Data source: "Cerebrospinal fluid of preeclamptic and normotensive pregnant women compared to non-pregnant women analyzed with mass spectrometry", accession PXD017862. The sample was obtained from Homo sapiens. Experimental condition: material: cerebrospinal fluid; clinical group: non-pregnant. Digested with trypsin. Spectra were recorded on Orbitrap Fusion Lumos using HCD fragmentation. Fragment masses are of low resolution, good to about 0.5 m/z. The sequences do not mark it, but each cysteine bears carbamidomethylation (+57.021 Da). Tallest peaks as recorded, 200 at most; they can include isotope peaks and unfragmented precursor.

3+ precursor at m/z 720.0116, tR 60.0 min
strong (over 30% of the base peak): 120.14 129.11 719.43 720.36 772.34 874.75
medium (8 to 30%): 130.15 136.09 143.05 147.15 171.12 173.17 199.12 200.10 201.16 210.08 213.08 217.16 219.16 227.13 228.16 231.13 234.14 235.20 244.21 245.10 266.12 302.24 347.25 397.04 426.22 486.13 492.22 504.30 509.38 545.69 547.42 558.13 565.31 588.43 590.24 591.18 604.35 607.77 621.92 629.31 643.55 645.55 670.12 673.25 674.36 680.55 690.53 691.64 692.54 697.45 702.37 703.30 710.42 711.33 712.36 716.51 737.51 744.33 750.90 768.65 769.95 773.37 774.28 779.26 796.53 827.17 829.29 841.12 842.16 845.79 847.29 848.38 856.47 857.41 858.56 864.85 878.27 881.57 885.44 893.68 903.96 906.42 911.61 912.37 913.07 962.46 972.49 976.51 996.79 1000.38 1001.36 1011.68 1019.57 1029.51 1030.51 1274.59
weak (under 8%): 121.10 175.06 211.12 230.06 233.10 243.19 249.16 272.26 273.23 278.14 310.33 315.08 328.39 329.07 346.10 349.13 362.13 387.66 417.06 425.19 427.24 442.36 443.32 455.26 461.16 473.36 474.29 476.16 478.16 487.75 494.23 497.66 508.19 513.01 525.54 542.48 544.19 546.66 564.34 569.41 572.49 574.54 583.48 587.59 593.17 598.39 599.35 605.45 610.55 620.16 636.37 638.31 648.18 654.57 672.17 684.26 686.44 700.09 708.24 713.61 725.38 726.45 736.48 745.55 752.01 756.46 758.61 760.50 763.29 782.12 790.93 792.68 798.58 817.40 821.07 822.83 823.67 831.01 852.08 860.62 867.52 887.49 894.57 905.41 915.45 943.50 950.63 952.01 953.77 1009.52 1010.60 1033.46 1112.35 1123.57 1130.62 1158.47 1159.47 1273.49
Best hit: REEEEVLDQ[Deamidated]GDFYSLLSK
Confidence in the match: probable
Modified residues: deamidation on Q9 | Calculated mass: 2157.0114 Da | Matched intensity: 19% | Bonds covered: 12 of 17 | Species: Homo sapiens | Residues whose order the peaks leave open: R1-E4, D11-F12, S14-L15
Annotated peaks: 120.14 = immonium F; 129.11 = a1+ or y1-H2O+; 136.09 = immonium Y; 147.15 = y1+; 234.14 = y2+; 347.25 = y3+; 544.19 = b4+; 547.42 = y5+; 565.31 = b9++; 673.25 = b5+; 710.42 = y6+; 711.33 = y6+ isotope; 772.34 = b6+; 773.37 = b6+ isotope; 857.41 = y7+ or a7+; 885.44 = b7+; 906.42 = b15++; 972.49 = y8+; 1000.38 = b8+; 1001.36 = b8+ isotope; 1029.51 = y9+; 1030.51 = y9+ isotope; 1158.47 = y10+